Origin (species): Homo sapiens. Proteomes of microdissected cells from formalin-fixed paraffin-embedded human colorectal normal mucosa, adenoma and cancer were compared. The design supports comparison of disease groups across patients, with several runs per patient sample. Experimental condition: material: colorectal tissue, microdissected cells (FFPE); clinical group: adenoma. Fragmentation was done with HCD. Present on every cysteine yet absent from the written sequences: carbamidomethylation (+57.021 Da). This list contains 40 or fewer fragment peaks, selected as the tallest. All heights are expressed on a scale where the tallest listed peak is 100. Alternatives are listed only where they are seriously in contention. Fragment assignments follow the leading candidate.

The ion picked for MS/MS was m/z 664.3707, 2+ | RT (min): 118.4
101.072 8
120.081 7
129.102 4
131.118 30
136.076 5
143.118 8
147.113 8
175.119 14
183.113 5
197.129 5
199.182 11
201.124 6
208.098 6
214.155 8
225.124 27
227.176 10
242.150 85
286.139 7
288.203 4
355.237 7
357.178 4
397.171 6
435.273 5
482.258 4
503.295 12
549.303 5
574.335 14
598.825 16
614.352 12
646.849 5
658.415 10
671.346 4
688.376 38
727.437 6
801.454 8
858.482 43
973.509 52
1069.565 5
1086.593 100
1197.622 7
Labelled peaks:
175.119 → y1 +R
288.203 → y2 +I
503.295 → y4 +SQ
574.335 → y5 +A
688.376 → y6 +N
801.454 → y7 +L
858.482 → y8 +G
973.509 → y9 +D
1086.593 → y10 +L
242.150 → b2 +IQ
355.237 → b3 +L
671.346 → y6-17
1069.565 → y10-17
1197.622 → y11-17
598.825 → y11-18^2
225.124 → b2-17
214.155 → a2
286.139 → int LDG
357.178 → int QLD
101.072 → Imm-Q
Sequence: IQLDGLNASQIR 99%
Explained intensity: 74% | From protein: Endoplasmin (HSP90B1, P14625) | Protein's organism: Homo sapiens | Measured neutral mass: 1326.727 Da